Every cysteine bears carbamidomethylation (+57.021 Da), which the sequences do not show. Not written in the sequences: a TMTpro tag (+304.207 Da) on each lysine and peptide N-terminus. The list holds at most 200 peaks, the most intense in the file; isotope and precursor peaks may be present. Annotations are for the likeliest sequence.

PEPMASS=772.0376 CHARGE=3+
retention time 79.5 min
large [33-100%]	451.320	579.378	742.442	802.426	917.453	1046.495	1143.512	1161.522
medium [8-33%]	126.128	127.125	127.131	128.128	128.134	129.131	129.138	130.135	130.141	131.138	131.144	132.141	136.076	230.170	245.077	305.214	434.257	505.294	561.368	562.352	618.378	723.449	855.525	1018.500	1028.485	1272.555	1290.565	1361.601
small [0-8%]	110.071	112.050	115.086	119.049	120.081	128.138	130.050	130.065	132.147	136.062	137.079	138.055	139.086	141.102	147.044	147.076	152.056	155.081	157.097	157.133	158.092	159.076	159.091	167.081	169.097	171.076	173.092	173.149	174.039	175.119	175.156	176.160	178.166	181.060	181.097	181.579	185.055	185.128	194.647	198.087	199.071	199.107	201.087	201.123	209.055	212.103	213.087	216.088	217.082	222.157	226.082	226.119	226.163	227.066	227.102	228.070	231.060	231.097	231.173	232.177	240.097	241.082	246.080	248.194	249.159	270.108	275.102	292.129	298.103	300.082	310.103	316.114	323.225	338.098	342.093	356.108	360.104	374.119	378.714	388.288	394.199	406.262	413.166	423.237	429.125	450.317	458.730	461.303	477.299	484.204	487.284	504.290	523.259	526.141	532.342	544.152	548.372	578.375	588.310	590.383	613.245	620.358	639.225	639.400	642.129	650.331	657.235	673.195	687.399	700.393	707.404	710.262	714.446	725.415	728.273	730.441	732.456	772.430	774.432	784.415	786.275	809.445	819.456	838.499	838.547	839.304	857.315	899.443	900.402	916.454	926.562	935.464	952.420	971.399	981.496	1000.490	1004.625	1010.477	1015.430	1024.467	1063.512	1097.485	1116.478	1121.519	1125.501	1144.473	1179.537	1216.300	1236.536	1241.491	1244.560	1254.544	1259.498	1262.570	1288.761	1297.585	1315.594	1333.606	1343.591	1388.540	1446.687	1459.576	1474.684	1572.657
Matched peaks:
126.128 → reporter
127.125 → reporter
127.131 → reporter
128.128 → reporter
128.134 → reporter
128.138 → reporter
129.131 → reporter
129.138 → reporter
130.135 → reporter
130.141 → reporter
131.138 → reporter
131.144 → reporter
132.141 → reporter
132.147 → reporter
136.076 → immonium Y
137.079 → immonium Y iso1
157.133 → internal-AI-CO
173.092 → internal-EA-CO
185.128 → internal-AI
201.087 → internal-EA
217.082 → internal-DE-CO
226.163 → y1++
227.066 → internal-DE-H2O
228.070 → internal-DE-H2O iso1
231.060 → internal-DD
245.077 → internal-DE
246.080 → internal-DE iso1
292.129 → internal-YQ
298.103 → internal-DEA-H2O
305.214 → whole tag
316.114 → internal-DEA
342.093 → internal-DDE-H2O
356.108 → internal-EDE-H2O
360.104 → internal-DDE
374.119 → internal-EDE
406.262 → a1
434.257 → b1
451.320 → y1
477.299 → a2
487.284 → b2-H2O
505.294 → b2
561.368 → y2-H2O
562.352 → y2-NH3
579.378 → y2
590.383 → a3
618.378 → b3
687.399 → b4-H3PO4
725.415 → y3-NH3
742.442 → y3
802.426 → b5-H3PO4
838.499 → y4-NH3
855.525 → y4
900.402 → b5
917.453 → b6-H3PO4
926.562 → y5
1015.430 → b6
1046.495 → b7-H3PO4
1116.478 → a7
1144.473 → b7
1161.522 → b8-H3PO4
1241.491 → b8-H2O
1259.498 → b8
1290.565 → b9-H3PO4
1361.601 → b10-H3PO4
1388.540 → b9
1459.576 → b10
1474.684 → b11-H3PO4
1572.657 → b11
Potential peptides:
  EAIS(ph)DDEDEALYQK	0.99
Chemical formula: C84[13C]14H155N18[15N]4O39P | Calculated mass: 2313.0910 Da | Precursor mass error: -0.0 ppm | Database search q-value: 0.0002 | Protein match: Transport and Golgi organization protein 6 homolog (Tango6, Q8C3S2) | Residues: 558-571 | Protein's organism: Mus musculus

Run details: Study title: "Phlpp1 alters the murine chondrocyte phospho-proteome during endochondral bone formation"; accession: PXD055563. Species: Mus musculus. The sample: material: chondrocytes; extract: phosphopeptide enriched (Fe-NTA); fraction: 06. The digest was prepared with trypsin. The mass spectrometer was Orbitrap Fusion Lumos.